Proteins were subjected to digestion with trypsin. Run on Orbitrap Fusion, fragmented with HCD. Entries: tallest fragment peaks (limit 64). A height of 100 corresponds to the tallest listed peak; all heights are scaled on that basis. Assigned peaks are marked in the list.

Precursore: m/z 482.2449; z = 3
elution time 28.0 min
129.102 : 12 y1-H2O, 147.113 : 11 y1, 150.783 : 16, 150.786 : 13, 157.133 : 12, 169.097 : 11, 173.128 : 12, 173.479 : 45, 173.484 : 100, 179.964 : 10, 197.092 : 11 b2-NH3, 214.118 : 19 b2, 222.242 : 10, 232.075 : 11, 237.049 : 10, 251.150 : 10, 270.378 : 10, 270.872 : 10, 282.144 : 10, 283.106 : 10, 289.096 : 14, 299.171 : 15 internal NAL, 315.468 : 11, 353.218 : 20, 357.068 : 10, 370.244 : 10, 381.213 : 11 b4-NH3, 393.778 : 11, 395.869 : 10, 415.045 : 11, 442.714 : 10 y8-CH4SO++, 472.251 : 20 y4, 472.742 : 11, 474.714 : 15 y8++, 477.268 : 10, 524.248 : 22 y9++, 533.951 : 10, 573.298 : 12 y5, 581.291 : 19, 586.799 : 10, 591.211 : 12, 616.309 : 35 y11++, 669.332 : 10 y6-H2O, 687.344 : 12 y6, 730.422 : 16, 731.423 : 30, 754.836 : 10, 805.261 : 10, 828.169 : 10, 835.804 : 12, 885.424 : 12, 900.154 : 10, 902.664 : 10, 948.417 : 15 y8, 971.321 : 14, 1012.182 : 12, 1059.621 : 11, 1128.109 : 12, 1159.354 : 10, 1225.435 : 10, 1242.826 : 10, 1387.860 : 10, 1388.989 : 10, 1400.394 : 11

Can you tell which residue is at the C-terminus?
It is lysine (K).

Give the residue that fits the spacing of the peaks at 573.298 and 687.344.
Gap 114.046: asparagine (N), residue mass 114.043.

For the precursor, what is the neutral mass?
1443.713 Da, the result of (m/z minus 1.00728) times 3.

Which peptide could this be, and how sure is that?
VNALVNM(ox)NTSHTK, 0.99

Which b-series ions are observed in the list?
b2.